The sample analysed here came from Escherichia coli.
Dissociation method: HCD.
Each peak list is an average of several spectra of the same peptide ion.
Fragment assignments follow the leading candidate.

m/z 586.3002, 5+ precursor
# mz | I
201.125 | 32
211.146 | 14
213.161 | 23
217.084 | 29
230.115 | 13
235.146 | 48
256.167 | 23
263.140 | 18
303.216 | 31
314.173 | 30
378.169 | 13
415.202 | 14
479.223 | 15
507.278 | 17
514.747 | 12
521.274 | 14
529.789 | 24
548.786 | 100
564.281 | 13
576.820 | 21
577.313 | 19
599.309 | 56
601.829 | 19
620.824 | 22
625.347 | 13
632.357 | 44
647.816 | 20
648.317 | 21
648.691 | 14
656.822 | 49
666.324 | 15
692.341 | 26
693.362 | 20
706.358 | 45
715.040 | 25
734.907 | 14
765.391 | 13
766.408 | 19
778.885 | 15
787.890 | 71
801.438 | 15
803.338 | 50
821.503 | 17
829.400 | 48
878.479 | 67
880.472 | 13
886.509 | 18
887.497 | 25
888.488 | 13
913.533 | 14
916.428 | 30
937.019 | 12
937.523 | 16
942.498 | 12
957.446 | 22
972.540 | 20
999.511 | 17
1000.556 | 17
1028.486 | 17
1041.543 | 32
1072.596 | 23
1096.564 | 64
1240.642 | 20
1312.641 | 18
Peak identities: 213.16 is b2, 217.08 is internal-DT, 235.15 is internal-YV-CO, 263.14 is internal-YV, 303.22 is y2, 378.17 is internal-YVD, 415.20 is y6^2, 479.22 is internal-YVDT, 521.27 is b10^2, 548.79 is y9^2, 599.31 is y10^2, 620.82 is b12^2, 647.82 is y11-H2O^2, 648.32 is y11-H2O^2 iso1, 656.82 is y11^2, 692.34 is y5, 706.36 is y12^2, 778.89 is y13-H2O^2, 787.89 is y13^2, 829.40 is y6, 878.48 is b9, 999.51 is y8, 1041.54 is b10, 1096.56 is y9, 1240.64 is b12, 1312.64 is y11
ID: IVGIHTEGAYQAIYVDTPGLHMEEKR (0.99)
Mods: none | Molecular formula: C130H203N35O40S | Calculated monoisotopic mass: 2926.4647 Da | Source protein: GTPase Era (era, P06616) | Residues: 47-72 | Organism: Escherichia coli